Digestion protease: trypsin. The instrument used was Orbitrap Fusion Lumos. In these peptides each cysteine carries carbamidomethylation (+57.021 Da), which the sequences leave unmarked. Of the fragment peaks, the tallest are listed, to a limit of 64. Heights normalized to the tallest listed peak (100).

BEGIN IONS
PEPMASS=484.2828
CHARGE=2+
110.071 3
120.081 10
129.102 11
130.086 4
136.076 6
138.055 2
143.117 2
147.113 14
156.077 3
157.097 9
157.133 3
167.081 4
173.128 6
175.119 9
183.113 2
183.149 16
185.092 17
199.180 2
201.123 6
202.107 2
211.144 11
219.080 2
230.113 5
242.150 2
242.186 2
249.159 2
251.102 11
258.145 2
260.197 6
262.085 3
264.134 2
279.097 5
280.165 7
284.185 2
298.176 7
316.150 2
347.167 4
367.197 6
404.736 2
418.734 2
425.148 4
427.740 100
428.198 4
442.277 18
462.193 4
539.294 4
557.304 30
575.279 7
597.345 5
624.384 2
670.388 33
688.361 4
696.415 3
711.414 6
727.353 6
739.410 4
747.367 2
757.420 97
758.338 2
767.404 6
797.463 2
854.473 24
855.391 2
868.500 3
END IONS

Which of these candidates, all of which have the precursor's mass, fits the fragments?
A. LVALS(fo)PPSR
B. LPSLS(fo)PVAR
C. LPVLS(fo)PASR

LPSLS(fo)PVAR, option B. Match counts for b and y ions: 3 for A, 9 for B and 5 for C.

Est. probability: 0.90
Fragment matches:
* 157.097 = internal PS-28
* 167.081 = internal PS-18
* 173.128 = internal SL-28
* 175.119 = y1
* 183.113 = internal SL-18
* 183.149 = a2
* 185.092 = internal PS
* 201.123 = internal SL
* 211.144 = b2
* 280.165 = b3-18
* 298.176 = b3
* 316.150 = internal SLS(fo)
* 418.734 = y8-18(2+)
* 427.740 = y8(2+)
* 442.277 = y4
* 539.294 = y5-18
* 557.304 = y5
* 670.388 = y6
* 739.410 = y7-18
* 757.420 = y7
* 854.473 = y8